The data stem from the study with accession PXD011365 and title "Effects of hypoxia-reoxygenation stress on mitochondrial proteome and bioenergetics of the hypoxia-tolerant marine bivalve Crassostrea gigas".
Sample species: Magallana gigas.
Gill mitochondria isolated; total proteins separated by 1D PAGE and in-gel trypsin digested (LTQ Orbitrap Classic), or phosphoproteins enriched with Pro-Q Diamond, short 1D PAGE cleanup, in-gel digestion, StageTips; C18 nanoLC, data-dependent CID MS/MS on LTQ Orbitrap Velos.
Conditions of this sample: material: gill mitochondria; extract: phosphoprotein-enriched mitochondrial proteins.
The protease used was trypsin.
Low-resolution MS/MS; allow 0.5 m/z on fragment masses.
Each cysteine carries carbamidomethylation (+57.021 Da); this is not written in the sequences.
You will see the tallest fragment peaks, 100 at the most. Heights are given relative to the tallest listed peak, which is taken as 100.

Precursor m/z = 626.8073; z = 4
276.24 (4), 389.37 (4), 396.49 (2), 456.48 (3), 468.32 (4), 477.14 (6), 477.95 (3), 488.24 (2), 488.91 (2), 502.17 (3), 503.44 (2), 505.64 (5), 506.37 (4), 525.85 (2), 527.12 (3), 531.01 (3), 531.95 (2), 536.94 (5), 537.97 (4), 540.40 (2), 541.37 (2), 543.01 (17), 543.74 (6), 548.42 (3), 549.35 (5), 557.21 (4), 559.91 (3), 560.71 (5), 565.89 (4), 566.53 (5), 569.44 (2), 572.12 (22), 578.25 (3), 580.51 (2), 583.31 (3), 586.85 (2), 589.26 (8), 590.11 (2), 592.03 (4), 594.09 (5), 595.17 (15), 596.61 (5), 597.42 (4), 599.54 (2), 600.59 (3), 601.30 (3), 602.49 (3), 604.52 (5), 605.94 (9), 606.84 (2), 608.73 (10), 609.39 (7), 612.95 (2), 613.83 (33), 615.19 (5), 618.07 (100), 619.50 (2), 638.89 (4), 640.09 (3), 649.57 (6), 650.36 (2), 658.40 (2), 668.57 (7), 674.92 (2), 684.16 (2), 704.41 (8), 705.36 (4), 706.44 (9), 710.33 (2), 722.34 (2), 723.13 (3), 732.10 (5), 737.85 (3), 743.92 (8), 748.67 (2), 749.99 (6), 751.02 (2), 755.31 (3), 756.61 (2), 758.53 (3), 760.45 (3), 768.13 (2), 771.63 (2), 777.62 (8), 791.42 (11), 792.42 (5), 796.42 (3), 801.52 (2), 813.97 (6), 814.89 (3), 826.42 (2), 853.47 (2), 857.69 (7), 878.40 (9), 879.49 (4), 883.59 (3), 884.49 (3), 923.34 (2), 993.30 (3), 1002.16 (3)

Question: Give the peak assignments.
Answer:
y7	791.42
y8 +S	878.40
b5	618.07
b11(2+)	605.94
b15(3+)	543.01
b16(3+) +S	572.12
b20(3+)	706.44
b22(3+) +LT	777.62
y11-H2O(2+) or b17-H2O(3+)	595.17
y7 iso1	792.42
y8 iso1	879.49

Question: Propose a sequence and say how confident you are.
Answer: {"LEHHTTYAGSLSSNQSSSDLLTR": "99%"}

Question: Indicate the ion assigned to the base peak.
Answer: The ion b5 gives the peak at m/z 618.07; it corresponds to the first 5 residues (LEHHT), charge 1+.

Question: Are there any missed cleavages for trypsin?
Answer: No, none.

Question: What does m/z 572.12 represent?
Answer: The peak at m/z 572.12 belongs to b16(3+), i.e. the first 16 residues (LEHHTTYAGSLSSNQS), charge 3+.